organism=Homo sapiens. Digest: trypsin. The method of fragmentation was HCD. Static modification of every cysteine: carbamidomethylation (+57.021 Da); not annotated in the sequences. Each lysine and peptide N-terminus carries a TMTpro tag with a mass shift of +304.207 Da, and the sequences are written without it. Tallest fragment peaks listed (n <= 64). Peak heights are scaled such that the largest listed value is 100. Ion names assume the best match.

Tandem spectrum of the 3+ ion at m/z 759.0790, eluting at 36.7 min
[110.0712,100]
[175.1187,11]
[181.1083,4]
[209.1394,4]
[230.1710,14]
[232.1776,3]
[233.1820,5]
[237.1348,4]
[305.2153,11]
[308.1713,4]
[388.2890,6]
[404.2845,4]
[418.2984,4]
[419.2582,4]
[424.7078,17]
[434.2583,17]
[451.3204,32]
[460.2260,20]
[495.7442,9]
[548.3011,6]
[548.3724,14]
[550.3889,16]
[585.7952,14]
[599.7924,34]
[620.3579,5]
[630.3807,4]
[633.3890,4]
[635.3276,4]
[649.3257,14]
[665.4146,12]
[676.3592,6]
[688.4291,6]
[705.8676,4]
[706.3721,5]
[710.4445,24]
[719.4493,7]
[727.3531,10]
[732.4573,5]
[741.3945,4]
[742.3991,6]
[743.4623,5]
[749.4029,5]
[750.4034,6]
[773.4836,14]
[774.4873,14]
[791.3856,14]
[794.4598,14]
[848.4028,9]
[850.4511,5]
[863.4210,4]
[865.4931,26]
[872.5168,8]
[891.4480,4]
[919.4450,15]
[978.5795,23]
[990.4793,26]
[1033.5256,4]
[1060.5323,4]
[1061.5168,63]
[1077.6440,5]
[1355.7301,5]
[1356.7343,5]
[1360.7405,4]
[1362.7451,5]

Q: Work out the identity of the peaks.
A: 110.0712 [imm. H], 209.1394 [internal HV-CO], 237.1348 [internal HV], 305.2153 [cleaved tag], 308.1713 [internal AHV], 419.2582 [b(1)], 451.3204 [y(1)], 548.3011 [b(2)], 550.3889 [y(2)], 599.7924 [b(9)++], 649.3257 [b(10)++], 665.4146 [y(3)], 676.3592 [b(3)], 705.8676 [b(11)++], 706.3721 [b(11)++ M+1], 741.3945 [b(12)++], 791.3856 [b(4)], 794.4598 [y(4)], 848.4028 [b(5)], 863.4210 [b(14)++], 865.4931 [y(5)], 891.4480 [a(6)], 919.4450 [b(6)], 978.5795 [y(6)], 990.4793 [b(7)], 1033.5256 [a(8)], 1061.5168 [b(8)], 1077.6440 [y(7)]

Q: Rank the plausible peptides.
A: NEQN[Deamidated]GAAAHVIAEDVK
Reliability: 0.99
Other candidates: nothing close

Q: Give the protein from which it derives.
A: DNA-directed RNA polymerase II subunit RPB1 (POLR2A, P24928), residues 293 to 308.